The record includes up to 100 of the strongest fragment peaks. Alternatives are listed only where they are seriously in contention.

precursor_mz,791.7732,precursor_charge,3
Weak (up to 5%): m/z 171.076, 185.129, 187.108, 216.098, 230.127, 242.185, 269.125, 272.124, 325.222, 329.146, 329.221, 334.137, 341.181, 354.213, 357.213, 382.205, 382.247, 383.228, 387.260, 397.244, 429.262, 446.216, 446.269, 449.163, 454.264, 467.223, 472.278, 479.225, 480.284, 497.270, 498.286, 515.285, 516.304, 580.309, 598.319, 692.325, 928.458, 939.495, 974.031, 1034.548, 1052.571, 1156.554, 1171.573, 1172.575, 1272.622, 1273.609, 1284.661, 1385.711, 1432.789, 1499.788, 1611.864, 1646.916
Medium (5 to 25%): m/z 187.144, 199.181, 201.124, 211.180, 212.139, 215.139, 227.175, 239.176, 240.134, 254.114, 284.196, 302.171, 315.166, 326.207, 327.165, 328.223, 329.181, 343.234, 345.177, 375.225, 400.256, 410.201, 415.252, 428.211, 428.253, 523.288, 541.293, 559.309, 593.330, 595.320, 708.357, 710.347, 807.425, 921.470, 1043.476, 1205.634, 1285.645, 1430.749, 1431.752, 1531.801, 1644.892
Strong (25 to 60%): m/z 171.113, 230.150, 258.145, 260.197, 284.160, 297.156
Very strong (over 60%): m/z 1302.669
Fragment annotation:
- 260.20: y2
- 375.23: y3
- 446.27: y4
- 593.33: y5
- 708.36: y6
- 807.43: y7
- 921.47: y8
- 1034.55: y9
- 1205.63: y11
- 1302.67: y12
- 1430.75: y13
- 1531.80: y14
- 1644.89: y15
- 171.11: b2
- 258.15: b3
- 315.17: b4
- 428.25: b5
- 515.29: b6
- 242.19: y2-H2O
- 357.21: y3-H2O
- 1284.66: y12-H2O
- 1285.65: y12-NH3
- 240.13: b3-H2O
- 297.16: b4-H2O
- 497.27: b6-H2O
- 598.32: b7-H2O
- 230.15: a3
- 400.26: a5
- 187.11: VS internal
- 187.14: TI-CO internal
- 199.18: II-CO internal
- 201.12: IS internal
- 215.14: TI internal
- 227.18: II internal
- 269.13: PGN internal
- 284.16: IST-H2O internal
- 302.17: IST internal
- 325.22: ITK-H2O internal
- 328.22: TII internal
- 329.15: NVD internal
- 334.14: DFA internal
- 343.23: ITK internal
- 345.18: SGIS internal
- 415.25: ISTI internal
- 595.32: PGNINV internal
- 1431.75: y13 M+1
Top candidate: AVSGISTIITKPGNINVDFADLK
Confidence: firm
Monoisotopic mass: 2372.2951 Da
Error: +1.1 ppm
Explained intensity: 72%
Bonds covered: 18 of 22
Protein match: Cell division protein FtsZ (ftsZ, P56097)
Taxon: Helicobacter pylori
Measured neutral mass: 2372.298 Da
Residues whose order the peaks leave open: A1-V2, T7-I8, G13-N14, L22-K23

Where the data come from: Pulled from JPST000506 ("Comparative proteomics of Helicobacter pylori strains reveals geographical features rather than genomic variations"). Digestion enzyme: trypsin.